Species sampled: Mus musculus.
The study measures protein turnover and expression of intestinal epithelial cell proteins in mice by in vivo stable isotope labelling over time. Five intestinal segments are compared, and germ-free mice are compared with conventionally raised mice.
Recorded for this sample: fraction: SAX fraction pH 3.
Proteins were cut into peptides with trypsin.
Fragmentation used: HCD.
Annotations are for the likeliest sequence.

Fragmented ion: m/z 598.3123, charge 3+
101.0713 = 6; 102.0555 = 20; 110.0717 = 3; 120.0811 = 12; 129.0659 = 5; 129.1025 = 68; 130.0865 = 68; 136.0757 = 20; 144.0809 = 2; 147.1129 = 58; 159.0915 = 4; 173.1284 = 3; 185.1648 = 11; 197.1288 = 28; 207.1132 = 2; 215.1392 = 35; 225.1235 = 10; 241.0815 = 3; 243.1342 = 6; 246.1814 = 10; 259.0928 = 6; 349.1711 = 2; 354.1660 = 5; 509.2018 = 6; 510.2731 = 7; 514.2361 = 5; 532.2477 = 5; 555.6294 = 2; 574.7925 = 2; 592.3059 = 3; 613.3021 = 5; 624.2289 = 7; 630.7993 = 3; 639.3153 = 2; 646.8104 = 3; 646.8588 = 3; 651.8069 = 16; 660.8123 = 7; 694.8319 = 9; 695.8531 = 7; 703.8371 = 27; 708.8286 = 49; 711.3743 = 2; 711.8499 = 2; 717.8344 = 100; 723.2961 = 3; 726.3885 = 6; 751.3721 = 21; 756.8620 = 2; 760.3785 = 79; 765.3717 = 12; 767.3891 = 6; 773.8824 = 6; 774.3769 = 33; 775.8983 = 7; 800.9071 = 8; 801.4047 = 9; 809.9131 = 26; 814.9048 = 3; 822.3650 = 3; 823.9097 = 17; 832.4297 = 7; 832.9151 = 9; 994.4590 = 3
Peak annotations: 717.8344 = b11(2+); 129.1025 = y1-H2O; 130.0865 = y1-NH3; 147.1129 = y1; 708.8286 = b11-H2O(2+); 215.1392 = a2; 774.3769 = b12(2+); 102.0555 = a1; 136.0757 = imm. Y; 823.9097 = b13(2+); 651.8069 = b10-H2O(2+); 765.3717 = b12-H2O(2+); 246.1814 = y2; 225.1235 = b2-H2O; 660.8123 = b10(2+); 775.8983 = y12(2+); 243.1342 = b2; 767.3891 = y12-NH3(2+); 259.0928 = int(EE); 101.0713 = imm. Q; 354.1660 = b3-H2O; 241.0815 = int(EE-H2O); 592.3059 = p-H2O(3+); 814.9048 = b13-H2O(2+); 646.8588 = y10(2+); 711.3743 = y11(2+)
Candidate: ELEEERSRYQNLVK (confidence 0.99)
PTMs: none | Chemical formula: C76H125N23O27 | Precursor mass error: +2.0 ppm | Explained intensity: 62% | Protein: Unconventional myosin-Vb (Myo5b, P21271)